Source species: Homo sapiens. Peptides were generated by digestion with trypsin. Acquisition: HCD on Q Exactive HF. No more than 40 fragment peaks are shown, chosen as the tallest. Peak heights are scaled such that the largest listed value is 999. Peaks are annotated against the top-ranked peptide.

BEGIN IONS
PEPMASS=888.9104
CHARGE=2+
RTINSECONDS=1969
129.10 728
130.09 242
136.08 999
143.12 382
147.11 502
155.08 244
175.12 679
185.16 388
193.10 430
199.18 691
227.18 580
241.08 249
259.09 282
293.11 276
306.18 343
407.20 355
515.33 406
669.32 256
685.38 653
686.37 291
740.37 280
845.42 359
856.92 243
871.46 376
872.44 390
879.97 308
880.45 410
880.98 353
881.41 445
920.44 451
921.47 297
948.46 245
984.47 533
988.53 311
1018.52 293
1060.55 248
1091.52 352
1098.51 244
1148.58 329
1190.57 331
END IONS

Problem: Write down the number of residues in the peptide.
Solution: It contains 14 residues.

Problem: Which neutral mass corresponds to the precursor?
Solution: 1775.806 Da. Working: subtract the proton mass 1.00728 from the m/z, then multiply by 2.

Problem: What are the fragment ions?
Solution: 147.11 y1 | 407.20 y3 | 669.32 y5 | 740.37 y6 | 984.47 y8 | 1098.51 y9 | 227.18 b2 | 129.10 y1-H2O | 130.09 y1-NH3 | 199.18 a2 | 136.08 Imm-Y

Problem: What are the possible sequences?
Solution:
* LLYEC[Carbamidomethyl]NPM[Oxidation]AYVMEK	near certain

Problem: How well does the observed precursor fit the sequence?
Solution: From the calculated m/z, 888.9039, an error of +7.3 ppm follows.

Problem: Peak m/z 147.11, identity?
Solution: The ion y1 accounts for m/z 147.11: the last residue (K), charge 1+.

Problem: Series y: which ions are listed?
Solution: y1, y3, y5, y6, y8 and y9.